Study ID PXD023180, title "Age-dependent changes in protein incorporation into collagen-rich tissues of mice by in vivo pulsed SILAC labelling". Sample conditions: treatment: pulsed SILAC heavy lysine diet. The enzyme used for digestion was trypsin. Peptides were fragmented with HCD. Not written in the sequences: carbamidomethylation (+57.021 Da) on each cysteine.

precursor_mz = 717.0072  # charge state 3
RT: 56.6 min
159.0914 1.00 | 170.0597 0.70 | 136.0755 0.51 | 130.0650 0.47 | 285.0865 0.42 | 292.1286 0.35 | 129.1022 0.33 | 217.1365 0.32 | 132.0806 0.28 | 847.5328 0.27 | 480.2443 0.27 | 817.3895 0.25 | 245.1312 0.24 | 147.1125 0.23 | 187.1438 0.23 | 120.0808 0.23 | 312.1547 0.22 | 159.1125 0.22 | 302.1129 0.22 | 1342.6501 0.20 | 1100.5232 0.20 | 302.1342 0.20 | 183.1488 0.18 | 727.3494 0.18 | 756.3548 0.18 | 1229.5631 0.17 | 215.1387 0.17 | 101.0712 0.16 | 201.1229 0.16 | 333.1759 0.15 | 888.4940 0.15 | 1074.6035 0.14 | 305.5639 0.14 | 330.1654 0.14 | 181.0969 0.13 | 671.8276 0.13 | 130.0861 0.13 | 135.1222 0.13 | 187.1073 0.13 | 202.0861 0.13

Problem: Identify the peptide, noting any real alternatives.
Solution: WDTLYQLETDKFEFGEK
Certainty: 99%

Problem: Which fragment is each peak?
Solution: 159.09 Imm-W | 136.08 Imm-Y | 292.13 internal YQ | 129.10 y1-H2O | 480.24 y4 | 817.39 y13^2 | 147.11 y1 | 187.14 internal TL-CO | 120.08 Imm-F | 312.15 internal DTL-H2O | 302.11 b2 | 1342.65 y11 | 1100.52 y9 | 727.35 y12-NH3^2 | 756.35 y6 | 1229.56 y10 | 215.14 internal TL | 101.07 Imm-Q | 333.18 y3 | 330.17 internal DTL | 671.83 y11^2 | 130.09 y1-NH3

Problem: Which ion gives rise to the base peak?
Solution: m/z: 159.0914 | Ion: Imm-W | Description: the immonium ion of tryptophan